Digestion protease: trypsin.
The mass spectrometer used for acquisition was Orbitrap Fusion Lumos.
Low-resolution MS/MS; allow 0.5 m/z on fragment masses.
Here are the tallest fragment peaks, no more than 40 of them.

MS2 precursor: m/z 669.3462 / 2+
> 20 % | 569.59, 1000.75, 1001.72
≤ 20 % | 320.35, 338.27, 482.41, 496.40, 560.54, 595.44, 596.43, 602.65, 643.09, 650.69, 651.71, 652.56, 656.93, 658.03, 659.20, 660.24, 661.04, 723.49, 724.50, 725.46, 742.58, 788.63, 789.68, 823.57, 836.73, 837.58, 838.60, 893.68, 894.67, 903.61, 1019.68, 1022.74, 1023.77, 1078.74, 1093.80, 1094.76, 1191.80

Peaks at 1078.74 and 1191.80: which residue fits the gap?
The distance between the peaks is 113.06, which fits the residue mass of leucine or isoleucine (L/I), 113.08.

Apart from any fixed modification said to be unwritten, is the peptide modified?
Negative.

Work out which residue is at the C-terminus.
The residue is lysine (K).

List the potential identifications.
1) SLHPDWSPSAIK [99%]

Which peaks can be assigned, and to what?
b3-H2O+ 320.35 | b3+ 338.27 | y10-H2O++ 560.54 | y10++ 569.59 | y6+ 602.65 | precursor-H2O++ 660.24 | y7+ 788.63 | y7+ isotope 789.68 | b7+ 823.57 | y8+ 903.61 | y9+ 1000.75 | y9+ isotope 1001.72 | b10+ 1078.74 | b11+ 1191.80

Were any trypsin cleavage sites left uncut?
Zero.

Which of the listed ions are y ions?
y6, y7, y8, y9 and y10.